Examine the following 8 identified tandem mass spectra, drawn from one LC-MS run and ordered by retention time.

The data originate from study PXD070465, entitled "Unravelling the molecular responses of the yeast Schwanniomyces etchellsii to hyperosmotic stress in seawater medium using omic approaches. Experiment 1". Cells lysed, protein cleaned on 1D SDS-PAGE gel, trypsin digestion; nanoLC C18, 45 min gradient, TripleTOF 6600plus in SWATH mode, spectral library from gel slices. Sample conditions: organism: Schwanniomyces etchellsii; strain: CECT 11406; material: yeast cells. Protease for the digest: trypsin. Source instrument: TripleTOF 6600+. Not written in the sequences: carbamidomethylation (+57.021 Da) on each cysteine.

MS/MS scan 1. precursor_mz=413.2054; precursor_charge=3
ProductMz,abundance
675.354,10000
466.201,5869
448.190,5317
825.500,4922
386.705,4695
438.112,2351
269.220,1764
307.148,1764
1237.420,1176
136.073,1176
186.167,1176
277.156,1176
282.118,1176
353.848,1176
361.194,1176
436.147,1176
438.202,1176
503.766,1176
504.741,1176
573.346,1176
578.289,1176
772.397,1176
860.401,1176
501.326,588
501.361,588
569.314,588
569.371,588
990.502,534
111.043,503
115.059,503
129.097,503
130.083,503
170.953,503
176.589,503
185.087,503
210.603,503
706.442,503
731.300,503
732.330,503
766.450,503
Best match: HGSPSPPGTLCK
ID confidence: 90%
Explained intensity: 49%
What each peak is: 282.12 (b3), 307.15 (y2), 386.71 (y7^2+), 448.19 (b5-H2O), 466.20 (b5), 578.29 (y5), 675.35 (y6), 772.40 (y7)

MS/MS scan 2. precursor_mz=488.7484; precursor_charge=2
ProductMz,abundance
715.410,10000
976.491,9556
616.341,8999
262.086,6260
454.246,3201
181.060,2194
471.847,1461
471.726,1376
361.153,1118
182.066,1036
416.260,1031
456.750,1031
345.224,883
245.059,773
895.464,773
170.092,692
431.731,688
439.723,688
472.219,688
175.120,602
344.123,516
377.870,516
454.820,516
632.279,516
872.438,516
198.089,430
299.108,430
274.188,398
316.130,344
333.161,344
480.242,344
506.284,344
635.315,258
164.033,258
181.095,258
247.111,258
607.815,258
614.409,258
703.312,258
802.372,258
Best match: NM[Oxidation]VEAAAVR
ID confidence: 99%
Explained intensity: 73%
What each peak is: 175.12 (y1), 198.09 (b2-CH4SO), 245.06 (b2-NH3), 247.11 (internal M[Oxidation]V), 262.09 (b2), 274.19 (y2), 333.16 (a3), 344.12 (b3-NH3), 345.22 (y3), 361.15 (b3), 416.26 (y4), 431.73 (y8^2+), 456.75 (parent-CH4SO^2+), 480.24 (parent-NH3^2+), 616.34 (y6), 632.28 (b6), 703.31 (b7), 715.41 (y7), 802.37 (b8), 976.49 (parent)

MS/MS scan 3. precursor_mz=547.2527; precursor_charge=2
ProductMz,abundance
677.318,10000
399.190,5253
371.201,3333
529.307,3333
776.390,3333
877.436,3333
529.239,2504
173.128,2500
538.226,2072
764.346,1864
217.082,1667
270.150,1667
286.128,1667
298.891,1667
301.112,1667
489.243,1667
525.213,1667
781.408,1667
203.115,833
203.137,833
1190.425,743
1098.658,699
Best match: ESTVMGPMNK
ID confidence: 90%
Explained intensity: 51%
What each peak is: 217.08 (b2), 399.19 (b4-H2O), 489.24 (y4), 529.24 (y5-NH3), 677.32 (y6), 776.39 (y7), 877.44 (y8)

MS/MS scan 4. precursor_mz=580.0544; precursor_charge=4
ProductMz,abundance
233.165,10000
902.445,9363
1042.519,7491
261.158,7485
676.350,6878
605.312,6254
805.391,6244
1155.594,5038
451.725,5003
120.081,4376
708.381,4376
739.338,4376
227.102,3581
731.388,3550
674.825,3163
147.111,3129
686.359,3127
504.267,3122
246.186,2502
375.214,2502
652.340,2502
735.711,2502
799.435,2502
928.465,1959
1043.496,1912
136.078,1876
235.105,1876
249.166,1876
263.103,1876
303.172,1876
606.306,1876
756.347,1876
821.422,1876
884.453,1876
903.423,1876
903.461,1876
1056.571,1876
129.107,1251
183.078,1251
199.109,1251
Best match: IFINEKQDKEAVPEATEEVK
ID confidence: 90%
Explained intensity: 55%
What each peak is: 120.08 (Imm-F), 147.11 (y1), 199.11 (internal PE-CO), 227.10 (internal PE), 233.17 (a2), 261.16 (b2), 451.73 (y8^2+), 504.27 (y4), 605.31 (y5), 676.35 (y6), 686.36 (y18^3+), 708.38 (b12^2+), 805.39 (y7), 821.42 (b14^2+), 902.45 (y8)

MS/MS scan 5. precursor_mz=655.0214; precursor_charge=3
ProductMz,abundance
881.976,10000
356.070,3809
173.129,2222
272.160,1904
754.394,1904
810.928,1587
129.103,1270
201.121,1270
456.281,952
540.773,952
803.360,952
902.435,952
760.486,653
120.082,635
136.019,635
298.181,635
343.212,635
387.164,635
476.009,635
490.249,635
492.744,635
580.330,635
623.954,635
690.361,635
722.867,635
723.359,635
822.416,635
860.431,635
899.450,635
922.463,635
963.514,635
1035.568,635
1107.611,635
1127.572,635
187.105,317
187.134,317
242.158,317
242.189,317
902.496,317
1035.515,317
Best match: TVAALQESKLDLNASFQK
ID confidence: 90%
Explained intensity: 54%
What each peak is: 120.08 (Imm-F), 129.10 (y1-H2O), 173.13 (a2), 201.12 (b2), 272.16 (b3), 456.28 (b5), 690.36 (y12^2+), 754.39 (y13^2+), 810.93 (y14^2+), 881.98 (y16^2+), 922.46 (y8), 1035.57 (y9)

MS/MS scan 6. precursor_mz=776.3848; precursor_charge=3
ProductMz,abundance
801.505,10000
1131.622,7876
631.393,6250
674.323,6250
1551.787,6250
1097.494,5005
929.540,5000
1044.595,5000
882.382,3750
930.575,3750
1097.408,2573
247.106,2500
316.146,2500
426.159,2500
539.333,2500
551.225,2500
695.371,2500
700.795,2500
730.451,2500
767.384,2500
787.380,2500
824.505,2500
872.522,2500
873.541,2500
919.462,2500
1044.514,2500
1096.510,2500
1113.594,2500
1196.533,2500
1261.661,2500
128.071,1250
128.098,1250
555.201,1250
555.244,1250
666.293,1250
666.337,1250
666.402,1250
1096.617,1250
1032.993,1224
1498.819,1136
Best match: ADGSTHAGNASQVSDGAAVVLLMR
ID confidence: 90%
Explained intensity: 38%
What each peak is: 551.23 (b6-H2O), 631.39 (y5), 730.45 (y6), 801.51 (y7), 872.52 (y8), 882.38 (b10), 1044.60 (y10), 1113.59 (y11-H2O), 1131.62 (y11), 1196.53 (b13), 1498.82 (y15-H2O)

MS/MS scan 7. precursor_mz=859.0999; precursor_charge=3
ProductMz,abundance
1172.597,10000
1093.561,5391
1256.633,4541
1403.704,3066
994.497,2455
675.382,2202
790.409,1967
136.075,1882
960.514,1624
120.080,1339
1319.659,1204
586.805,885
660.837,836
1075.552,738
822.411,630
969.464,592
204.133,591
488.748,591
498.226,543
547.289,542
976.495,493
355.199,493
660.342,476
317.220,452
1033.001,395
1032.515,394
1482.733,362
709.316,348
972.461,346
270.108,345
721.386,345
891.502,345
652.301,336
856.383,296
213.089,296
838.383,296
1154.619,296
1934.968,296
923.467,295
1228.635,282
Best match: SDAVAAHGLTAVYFPDGIDGPGFLGK
ID confidence: 99%
Explained intensity: 89%
What each peak is: 120.08 (Imm-F), 136.08 (Imm-Y), 204.13 (y2), 213.09 (internal PD), 270.11 (internal PDG), 317.22 (y3), 488.75 (b11-H2O^2+), 547.29 (b12^2+), 586.81 (y12^2+), 652.30 (b7), 660.34 (y13^2+), 675.38 (y7), 709.32 (b8), 790.41 (y8), 822.41 (b9), 923.47 (b10), 960.51 (y10), 976.50 (b11-H2O), 994.50 (b11), 1075.55 (y11), 1093.56 (b12), 1172.60 (y12), 1228.64 (a13), 1256.63 (b13), 1319.66 (y13), 1403.70 (b14), 1482.73 (y14)

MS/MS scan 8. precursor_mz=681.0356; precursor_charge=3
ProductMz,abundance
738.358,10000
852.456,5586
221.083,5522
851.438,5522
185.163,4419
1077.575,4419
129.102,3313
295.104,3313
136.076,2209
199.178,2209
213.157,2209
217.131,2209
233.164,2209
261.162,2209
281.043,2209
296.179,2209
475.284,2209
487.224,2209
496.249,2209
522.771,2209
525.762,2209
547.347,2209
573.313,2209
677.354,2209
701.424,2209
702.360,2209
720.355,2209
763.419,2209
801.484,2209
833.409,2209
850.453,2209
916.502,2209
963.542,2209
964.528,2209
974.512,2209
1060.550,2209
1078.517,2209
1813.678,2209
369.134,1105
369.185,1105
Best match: LVGVHQESLNLIEDFISK
ID confidence: 90%
Explained intensity: 41%
What each peak is: 129.10 (y1-H2O), 185.16 (a2), 213.16 (b2), 720.36 (y6-H2O), 738.36 (y6), 763.42 (b7), 833.41 (b8-NH3), 850.45 (b8), 851.44 (y7), 963.54 (b9), 964.53 (y8), 1060.55 (b10-NH3), 1077.58 (b10)